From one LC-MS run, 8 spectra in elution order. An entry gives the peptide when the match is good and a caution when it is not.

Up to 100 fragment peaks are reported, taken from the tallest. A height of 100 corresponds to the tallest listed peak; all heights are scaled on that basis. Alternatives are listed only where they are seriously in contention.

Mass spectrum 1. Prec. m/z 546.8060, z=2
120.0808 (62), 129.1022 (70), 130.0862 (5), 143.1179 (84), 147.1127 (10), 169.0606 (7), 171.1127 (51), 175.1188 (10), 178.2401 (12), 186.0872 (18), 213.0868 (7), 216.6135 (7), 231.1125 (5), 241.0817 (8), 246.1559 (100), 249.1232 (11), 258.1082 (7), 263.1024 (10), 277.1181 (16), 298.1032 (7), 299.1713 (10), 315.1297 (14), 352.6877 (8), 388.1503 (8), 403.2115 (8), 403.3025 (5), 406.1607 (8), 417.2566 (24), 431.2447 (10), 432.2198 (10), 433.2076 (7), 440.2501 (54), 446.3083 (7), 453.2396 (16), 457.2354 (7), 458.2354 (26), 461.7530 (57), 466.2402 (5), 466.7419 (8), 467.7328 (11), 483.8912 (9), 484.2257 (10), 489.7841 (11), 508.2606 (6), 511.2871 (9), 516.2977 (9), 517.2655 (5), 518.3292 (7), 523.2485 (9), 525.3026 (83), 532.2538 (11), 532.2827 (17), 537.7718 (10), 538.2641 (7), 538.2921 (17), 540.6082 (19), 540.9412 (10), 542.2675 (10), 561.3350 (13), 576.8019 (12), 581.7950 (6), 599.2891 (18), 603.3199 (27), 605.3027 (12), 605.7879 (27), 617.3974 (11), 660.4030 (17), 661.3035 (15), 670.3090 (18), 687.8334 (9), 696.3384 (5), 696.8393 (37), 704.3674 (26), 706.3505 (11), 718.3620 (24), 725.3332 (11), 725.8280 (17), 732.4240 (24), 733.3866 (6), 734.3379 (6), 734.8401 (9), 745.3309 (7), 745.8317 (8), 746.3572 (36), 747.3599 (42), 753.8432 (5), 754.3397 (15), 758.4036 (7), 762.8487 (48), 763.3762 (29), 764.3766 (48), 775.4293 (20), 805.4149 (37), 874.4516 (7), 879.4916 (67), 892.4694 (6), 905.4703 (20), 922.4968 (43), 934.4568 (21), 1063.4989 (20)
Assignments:
y1+	147.1127
y3+	446.3083
y4+	561.3350
y5+	660.4030
y6+	775.4293
y7+	922.4968
y7++	461.7530
y8++	511.2871
b2+	171.1127
b4+	433.2076
y1-H2O+	129.1022
y1-NH3+	130.0862
y6-NH3+	758.4036
y7-NH3+	905.4703
y7-NH3++	453.2396
a2+	143.1179
prec-NH3++	538.2921
Imm-F	120.0808
Best hit: AVFDVDK(carb)KK (low); AVFDVDKK(carb)K (low)
Too few site-determining ions to place the modification firmly.

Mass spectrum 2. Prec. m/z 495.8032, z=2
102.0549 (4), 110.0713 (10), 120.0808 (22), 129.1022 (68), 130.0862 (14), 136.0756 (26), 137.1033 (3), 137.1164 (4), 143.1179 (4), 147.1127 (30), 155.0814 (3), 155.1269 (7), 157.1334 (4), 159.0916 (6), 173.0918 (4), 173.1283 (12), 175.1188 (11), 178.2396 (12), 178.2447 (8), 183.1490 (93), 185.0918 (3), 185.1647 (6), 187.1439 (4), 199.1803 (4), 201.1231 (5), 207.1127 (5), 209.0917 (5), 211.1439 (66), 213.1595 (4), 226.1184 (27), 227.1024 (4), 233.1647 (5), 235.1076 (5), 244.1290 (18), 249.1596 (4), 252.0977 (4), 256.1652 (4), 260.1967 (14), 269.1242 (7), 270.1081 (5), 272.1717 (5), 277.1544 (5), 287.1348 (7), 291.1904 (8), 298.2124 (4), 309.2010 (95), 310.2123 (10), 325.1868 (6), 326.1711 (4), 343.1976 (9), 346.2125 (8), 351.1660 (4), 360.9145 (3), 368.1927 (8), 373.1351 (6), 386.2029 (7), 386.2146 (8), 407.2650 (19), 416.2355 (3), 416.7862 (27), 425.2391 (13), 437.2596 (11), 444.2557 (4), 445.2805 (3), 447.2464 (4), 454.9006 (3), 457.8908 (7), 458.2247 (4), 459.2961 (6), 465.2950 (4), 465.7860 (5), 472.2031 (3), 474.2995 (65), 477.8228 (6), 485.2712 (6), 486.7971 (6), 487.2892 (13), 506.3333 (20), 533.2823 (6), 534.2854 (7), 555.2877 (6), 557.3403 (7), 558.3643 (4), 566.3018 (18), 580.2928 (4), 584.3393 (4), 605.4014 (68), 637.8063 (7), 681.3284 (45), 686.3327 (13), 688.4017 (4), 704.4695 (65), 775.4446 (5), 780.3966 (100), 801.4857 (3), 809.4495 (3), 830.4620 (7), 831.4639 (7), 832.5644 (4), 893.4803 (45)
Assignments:
y1+	147.1127
y2+	260.1967
y3+	407.2650
y4+	506.3333
y5+	605.4014
y6+	704.4695
y7+	832.5644
y7++	416.7862
b2+	287.1348
b3+	386.2029
b4+	485.2712
b5+	584.3393
y1-H2O+	129.1022
y1-NH3+	130.0862
b2-H2O+	269.1242
b2-NH3+	270.1081
b3-H2O+	368.1927
prec-H2O++	486.7971
prec-NH3++	487.2892
internal VVV	298.2124
internal VVF	346.2125
internal VVVF	445.2805
internal VVFL	459.2961
Imm-F	120.0808
Best hit: (carb)-DKVVVFLK (fairly high)
Molecular formula: C47H79N11O12; Share of listed intensity explained: 31%

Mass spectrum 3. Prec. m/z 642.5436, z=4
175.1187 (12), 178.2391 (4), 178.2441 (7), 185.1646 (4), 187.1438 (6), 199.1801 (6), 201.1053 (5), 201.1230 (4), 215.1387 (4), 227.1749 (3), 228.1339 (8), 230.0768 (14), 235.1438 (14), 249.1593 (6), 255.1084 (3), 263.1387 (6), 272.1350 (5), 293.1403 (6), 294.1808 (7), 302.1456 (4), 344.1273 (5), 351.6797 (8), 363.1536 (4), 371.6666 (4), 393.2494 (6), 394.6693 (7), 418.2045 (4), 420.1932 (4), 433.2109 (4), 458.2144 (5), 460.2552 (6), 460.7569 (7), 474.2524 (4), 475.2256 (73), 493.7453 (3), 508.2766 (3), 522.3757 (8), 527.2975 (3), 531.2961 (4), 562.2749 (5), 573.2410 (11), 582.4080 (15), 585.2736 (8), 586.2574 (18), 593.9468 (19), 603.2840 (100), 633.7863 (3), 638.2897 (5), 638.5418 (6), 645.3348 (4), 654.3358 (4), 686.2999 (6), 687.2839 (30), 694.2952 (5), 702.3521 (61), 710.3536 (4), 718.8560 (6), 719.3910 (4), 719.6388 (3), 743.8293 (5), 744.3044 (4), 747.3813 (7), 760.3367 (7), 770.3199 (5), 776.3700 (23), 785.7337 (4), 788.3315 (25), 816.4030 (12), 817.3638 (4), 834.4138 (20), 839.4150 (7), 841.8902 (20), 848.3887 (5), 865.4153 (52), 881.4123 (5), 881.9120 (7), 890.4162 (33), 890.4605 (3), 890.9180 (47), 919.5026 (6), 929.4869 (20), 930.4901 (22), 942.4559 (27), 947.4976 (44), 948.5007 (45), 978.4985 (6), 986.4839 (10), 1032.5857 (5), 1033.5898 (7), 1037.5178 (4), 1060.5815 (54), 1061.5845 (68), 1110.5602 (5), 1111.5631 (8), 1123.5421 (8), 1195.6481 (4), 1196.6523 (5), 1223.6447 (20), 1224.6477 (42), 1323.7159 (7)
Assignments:
y2+	294.1808
y3+	393.2494
y4+	508.2766
y5+	645.3348
y7+	839.4150
y8+	986.4839
y8++	493.7453
y9+	1123.5421
y9++	562.2749
y11++	654.3358
y12++	718.8560
y13++	776.3700
y14++	841.8902
y15++	890.4162
y15+++	593.9468
b2+	272.1350
b3+	458.2144
b4+	573.2410
b5+	687.2839
b6+	788.3315
b6++	394.6693
y15-H2O++	881.4123
b2-NH3+	255.1084
b6-H2O+	770.3199
a6+	760.3367
prec-NH3++++	638.2897
internal PMD	344.1273
prec-NH3++++ isotope	638.5418
y15-H2O++ isotope	881.9120
y15++ isotope	890.9180
Best hit: DRWN(deam)NTPMDEALHFGHHDVFK (fairly high); DRWNN(deam)TPMDEALHFGHHDVFK (very low)
Too few site-determining ions to place the modification firmly.
Molecular formula: C114H159N33O34S; Share of listed intensity explained: 25%

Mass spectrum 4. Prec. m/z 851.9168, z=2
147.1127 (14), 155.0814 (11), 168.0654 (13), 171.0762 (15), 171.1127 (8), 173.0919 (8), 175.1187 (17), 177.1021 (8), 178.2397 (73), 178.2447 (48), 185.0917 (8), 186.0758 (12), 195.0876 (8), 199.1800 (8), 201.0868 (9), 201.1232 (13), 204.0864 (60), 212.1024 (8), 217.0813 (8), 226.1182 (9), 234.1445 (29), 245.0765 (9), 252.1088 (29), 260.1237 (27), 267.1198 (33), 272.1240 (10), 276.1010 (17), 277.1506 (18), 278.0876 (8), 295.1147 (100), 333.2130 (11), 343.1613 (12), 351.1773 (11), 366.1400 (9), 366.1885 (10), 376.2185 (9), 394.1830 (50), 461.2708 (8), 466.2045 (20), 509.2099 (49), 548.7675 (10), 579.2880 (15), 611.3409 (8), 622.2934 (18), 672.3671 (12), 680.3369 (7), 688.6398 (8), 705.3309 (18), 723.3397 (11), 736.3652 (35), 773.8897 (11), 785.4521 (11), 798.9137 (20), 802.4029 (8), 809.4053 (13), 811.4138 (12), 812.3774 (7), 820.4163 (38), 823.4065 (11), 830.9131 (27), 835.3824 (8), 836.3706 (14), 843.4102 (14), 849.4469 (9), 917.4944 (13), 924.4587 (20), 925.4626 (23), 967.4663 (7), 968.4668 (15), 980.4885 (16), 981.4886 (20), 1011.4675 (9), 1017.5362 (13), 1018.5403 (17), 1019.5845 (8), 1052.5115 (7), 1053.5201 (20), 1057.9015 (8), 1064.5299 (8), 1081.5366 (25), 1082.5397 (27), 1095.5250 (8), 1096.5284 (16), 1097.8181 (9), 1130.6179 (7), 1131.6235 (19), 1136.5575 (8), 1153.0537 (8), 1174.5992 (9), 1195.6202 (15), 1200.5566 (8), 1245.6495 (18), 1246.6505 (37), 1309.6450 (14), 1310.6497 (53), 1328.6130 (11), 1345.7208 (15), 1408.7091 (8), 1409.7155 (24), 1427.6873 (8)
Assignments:
y1+	147.1127
y2+	234.1445
y3+	333.2130
y4+	461.2708
y7+	736.3652
y8+	849.4469
y9+	980.4885
y10+	1081.5366
y12+	1309.6450
y13+	1408.7091
b3+	295.1147
b4+	394.1830
b5+	509.2099
b6+	622.2934
b7+	723.3397
b9+	967.4663
b11+	1095.5250
y7-CH4SO+	672.3671
y8-CH4SO+	785.4521
y10-CH4SO+	1017.5362
y11-CH4SO+	1130.6179
y12-CH4SO+	1245.6495
b7-H2O+	705.3309
b8-H2O+	836.3706
a3+	267.1198
a4+	366.1885
internal GAM(ox)	276.1010
y10+ isotope	1082.5397
Best hit: (carb)-GGHVDLTMLGAM(ox)QVSK (fairly high)
Molecular formula: C70H119N21O24S2; Share of listed intensity explained: 34%

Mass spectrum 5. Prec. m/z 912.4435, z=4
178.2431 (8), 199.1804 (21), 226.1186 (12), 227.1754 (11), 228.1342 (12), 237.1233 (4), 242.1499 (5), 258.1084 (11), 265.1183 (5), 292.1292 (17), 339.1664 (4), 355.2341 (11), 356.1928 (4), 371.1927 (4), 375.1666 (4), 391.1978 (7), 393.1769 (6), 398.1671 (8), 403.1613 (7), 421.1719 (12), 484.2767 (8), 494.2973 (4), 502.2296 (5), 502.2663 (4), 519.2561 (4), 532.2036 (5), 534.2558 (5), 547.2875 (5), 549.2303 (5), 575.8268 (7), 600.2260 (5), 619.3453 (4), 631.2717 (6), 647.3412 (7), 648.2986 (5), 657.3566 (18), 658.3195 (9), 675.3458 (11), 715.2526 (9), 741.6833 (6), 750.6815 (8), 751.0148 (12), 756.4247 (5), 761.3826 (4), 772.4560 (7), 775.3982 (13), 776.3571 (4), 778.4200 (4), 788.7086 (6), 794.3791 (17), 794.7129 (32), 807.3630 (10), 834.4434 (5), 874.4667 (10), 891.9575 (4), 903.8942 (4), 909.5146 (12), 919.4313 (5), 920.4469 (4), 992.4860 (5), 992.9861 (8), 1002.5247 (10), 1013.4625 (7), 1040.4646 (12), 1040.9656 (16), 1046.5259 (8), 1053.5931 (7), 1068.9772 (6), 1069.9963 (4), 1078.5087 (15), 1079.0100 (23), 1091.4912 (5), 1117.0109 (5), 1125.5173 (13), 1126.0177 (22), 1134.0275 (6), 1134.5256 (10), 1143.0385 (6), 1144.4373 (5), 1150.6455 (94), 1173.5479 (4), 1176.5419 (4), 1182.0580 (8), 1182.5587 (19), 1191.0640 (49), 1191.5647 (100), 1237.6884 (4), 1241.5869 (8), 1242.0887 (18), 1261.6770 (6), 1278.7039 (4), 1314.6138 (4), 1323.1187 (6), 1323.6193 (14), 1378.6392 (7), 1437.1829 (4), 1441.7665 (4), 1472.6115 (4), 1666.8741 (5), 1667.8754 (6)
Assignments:
y7+	772.4560
y8+	909.5146
y11+	1237.6884
y11++	619.3453
y15+	1666.8741
b2+	227.1754
b3+	355.2341
b4+	484.2767
b5+	647.3412
b6+	775.3982
b7+	874.4667
b8+	1002.5247
b30+++	1134.5256
y22-NH3++	1182.0580
a2+	199.1804
y22-NH3++ isotope	1182.5587
y15+ isotope	1667.8754
Best hit: ILQEYQVQYTPQGDSDNGKEN(deam)QTVHKNLDGLL at M+1 (low); ILQEYQVQYTPQGDSDN(deam)GKENQTVHKNLDGLL at M+1 (low)

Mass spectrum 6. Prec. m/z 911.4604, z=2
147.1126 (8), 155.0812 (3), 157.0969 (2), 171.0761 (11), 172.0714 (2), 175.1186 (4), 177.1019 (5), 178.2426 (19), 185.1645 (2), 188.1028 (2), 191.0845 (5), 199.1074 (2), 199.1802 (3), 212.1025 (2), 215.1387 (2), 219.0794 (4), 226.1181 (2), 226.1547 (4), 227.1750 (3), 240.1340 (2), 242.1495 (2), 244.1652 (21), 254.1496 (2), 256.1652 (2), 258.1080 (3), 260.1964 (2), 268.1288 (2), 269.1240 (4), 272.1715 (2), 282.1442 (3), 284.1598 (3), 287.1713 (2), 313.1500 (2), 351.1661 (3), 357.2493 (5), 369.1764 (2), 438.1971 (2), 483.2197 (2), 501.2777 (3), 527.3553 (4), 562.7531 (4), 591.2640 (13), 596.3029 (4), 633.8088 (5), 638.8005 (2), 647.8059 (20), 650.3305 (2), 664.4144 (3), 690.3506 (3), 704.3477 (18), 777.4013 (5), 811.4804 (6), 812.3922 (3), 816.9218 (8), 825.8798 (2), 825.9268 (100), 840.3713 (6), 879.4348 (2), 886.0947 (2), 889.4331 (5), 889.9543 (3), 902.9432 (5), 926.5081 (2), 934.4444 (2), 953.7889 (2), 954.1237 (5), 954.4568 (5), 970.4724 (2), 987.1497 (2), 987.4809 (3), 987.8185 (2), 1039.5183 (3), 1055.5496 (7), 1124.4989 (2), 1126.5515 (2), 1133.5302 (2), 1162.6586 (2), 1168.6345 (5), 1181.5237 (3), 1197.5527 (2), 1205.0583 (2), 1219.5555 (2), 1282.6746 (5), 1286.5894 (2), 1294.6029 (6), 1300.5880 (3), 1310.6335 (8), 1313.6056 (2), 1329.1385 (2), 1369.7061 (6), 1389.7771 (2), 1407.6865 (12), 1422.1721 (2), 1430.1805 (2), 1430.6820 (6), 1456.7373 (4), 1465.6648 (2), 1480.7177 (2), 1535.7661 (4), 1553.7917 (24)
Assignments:
y1+	147.1126
y2+	244.1652
y3+	357.2493
y5+	527.3553
y6+	664.4144
y7+	811.4804
y8+	926.5081
y9+	1055.5496
y10+	1168.6345
y11+	1282.6746
y12+	1369.7061
y13+	1456.7373
y14+	1553.7917
y14++	777.4013
y15++	825.9268
b2+	172.0714
b3+	269.1240
b14+	1465.6648
y2-H2O+	226.1547
y15-H2O++	816.9218
prec-NH3++	902.9432
internal LL-CO	199.1802
internal LL	227.1750
internal PPS	282.1442
internal PPSS	369.1764
internal PPSSN	483.2197
internal PPSSNI	596.3029
Best hit: (carb)-GAPPSSNIEDFHGLLPK (fairly high)
Molecular formula: C81H124N22O26; Share of listed intensity explained: 47%

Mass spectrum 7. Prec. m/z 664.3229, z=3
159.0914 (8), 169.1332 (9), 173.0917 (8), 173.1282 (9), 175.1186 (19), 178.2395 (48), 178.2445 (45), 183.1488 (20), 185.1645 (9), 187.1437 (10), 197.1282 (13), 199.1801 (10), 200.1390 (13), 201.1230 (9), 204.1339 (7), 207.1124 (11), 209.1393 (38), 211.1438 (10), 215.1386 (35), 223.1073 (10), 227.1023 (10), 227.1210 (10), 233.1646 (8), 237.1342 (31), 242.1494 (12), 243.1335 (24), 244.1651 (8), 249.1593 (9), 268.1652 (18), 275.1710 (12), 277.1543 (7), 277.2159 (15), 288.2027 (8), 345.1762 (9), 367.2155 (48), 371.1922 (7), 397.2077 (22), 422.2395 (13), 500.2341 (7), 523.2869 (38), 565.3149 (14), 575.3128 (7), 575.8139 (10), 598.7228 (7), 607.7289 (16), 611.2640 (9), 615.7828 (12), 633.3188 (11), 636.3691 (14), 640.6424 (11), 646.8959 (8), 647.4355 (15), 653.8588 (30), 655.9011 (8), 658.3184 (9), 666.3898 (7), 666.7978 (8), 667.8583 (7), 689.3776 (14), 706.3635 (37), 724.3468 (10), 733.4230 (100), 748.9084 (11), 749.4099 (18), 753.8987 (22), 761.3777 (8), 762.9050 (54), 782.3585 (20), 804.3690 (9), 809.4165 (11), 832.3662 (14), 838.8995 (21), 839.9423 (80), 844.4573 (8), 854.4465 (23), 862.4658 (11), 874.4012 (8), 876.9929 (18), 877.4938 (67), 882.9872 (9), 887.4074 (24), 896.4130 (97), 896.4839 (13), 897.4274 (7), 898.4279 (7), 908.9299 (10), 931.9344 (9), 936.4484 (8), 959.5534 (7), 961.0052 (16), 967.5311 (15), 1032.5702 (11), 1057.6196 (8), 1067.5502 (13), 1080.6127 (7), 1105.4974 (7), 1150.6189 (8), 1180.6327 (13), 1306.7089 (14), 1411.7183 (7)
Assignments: no assignments
Best hit: unknown

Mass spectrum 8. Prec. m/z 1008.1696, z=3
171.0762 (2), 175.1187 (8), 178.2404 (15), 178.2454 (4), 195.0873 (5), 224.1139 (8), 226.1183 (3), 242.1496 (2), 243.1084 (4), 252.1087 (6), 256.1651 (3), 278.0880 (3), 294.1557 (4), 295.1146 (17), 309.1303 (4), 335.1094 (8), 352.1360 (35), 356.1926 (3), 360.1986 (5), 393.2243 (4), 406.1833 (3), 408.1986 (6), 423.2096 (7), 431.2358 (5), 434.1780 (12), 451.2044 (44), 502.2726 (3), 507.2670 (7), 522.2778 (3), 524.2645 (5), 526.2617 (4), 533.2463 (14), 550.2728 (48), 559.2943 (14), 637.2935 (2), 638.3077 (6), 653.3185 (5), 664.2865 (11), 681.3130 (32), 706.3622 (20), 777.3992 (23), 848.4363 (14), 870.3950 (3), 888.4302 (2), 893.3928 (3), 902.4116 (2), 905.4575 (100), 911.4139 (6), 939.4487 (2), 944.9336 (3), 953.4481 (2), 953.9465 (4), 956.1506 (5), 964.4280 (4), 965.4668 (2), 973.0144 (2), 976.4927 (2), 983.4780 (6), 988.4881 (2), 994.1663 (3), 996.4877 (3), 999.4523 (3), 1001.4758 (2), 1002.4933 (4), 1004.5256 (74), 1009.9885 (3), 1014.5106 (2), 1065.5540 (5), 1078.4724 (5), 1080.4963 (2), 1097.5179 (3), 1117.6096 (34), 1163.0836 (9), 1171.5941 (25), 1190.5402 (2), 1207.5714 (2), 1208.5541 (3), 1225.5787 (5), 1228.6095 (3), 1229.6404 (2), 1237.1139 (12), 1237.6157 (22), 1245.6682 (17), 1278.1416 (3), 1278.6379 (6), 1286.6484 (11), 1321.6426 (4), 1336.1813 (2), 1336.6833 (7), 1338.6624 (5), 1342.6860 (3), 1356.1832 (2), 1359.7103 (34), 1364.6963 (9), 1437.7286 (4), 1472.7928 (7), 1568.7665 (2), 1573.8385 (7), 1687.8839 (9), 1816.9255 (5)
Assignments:
y1+	175.1187
y3+	360.1986
y4+	431.2358
y5+	502.2726
y6+	559.2943
y7+	706.3622
y8+	777.3992
y9+	848.4363
y10+	905.4575
y11+	1004.5256
y12+	1117.6096
y13+	1245.6682
y14+	1359.7103
y15+	1472.7928
y16+	1573.8385
y17+	1687.8839
y18+	1816.9255
y19++	973.0144
y21++	1065.5540
y23++	1171.5941
y24++	1237.1139
y25++	1286.6484
y26++	1336.1813
y27++	1364.6963
b2+	295.1146
b3+	352.1360
b4+	451.2044
b5+	550.2728
b6+	681.3130
b8+	893.3928
b9+	964.4280
b10+	1078.4724
b17++	953.4481
b18++	1009.9885
y10-NH3+	888.4302
y14-NH3+	1342.6860
y23-NH3++	1163.0836
y24-NH3++	1228.6095
y25-NH3++	1278.1416
y27-NH3++	1356.1832
b2-NH3+	278.0880
b3-NH3+	335.1094
b4-NH3+	434.1780
b5-NH3+	533.2463
b6-NH3+	664.2865
b17-NH3++	944.9336
b18-NH3++	1001.4758
a4+	423.2096
a5+	522.2778
a6+	653.3185
prec-NH3+++	1002.4933
internal HG	195.0873
internal QL	242.1496
internal NQ	243.1084
internal GVV	256.1651
internal HGV	294.1557
internal LNQ	356.1926
internal HGVV	393.2243
internal PDANK	526.2617
b17++ isotope	953.9465
y24++ isotope	1237.6157
y25-NH3++ isotope	1278.6379
Best hit: (carb)-NHGVVMPDANKENTLNQLVGAAFGAAGQR (fairly high)
Molecular formula: C127H204N42O42S; Share of listed intensity explained: 84%

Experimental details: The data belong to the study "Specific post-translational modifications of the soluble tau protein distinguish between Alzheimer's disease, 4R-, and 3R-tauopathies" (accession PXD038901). Biological source: Homo sapiens. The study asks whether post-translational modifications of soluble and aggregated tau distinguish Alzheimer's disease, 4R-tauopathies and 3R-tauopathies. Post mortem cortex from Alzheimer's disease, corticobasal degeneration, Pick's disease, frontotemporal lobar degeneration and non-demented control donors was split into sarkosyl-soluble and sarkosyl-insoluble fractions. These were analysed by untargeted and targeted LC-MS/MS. Recorded for this sample: material: post mortem brain cortex. Protease: trypsin. The instrument in this experiment was Orbitrap Fusion Lumos; ions were fragmented by HCD.